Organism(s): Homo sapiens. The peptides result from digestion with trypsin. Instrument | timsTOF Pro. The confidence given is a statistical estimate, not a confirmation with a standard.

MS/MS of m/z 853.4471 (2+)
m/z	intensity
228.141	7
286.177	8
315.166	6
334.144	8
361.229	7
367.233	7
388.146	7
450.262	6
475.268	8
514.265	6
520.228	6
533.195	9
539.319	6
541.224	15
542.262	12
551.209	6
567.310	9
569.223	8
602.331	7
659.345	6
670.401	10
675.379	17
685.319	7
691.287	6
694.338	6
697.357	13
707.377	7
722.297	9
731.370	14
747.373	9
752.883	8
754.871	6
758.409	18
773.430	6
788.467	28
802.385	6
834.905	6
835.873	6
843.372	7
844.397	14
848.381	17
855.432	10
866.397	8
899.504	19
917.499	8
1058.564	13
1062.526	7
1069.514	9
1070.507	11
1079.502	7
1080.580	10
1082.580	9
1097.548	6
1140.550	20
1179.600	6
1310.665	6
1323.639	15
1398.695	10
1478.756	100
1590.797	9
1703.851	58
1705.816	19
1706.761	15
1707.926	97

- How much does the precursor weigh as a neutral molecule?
  Multiplying (m/z − 1.00728) by 2 gives a neutral mass of 1704.880 Da.

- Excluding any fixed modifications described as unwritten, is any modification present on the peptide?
  The answer is no.

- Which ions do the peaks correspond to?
  y4 475.268, y6 +SL 675.379, y7 +I 788.467, y8 +E 917.499, y9 +Y 1080.580, y11 +TE 1310.665, y13 +PA 1478.756, y8-H2O 899.504, y8-H2O^2 450.262, y13-NH3^2 731.370, internal-SLN 315.166

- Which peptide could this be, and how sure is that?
  LNPATEYEISLNSVR
Reliability: near certain